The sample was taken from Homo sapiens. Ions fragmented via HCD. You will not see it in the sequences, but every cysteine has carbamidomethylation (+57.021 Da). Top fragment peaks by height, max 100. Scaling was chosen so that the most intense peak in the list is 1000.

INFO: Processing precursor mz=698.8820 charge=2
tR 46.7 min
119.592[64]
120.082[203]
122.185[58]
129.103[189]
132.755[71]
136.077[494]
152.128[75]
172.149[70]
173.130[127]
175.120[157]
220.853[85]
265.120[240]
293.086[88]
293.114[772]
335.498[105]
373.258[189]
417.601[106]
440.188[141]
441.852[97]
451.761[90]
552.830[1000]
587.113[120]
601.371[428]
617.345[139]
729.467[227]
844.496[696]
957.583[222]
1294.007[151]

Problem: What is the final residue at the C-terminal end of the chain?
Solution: Arginine, symbol R.

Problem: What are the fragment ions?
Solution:
y1 +R: 175.120
y3 +VV: 373.258
y5 +LD: 601.371
y6 +K: 729.467
y7 +D: 844.496
y8 +L: 957.583
y9^2 +F: 552.830
y10^2 +E: 617.345
b2 +YE: 293.114
b3 +F: 440.188
a2: 265.120
imm. F: 120.082
imm. Y: 136.077

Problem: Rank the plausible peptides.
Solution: YEFLDKLDVVR (almost certain, 99%)

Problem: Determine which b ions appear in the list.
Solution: b2 and b3.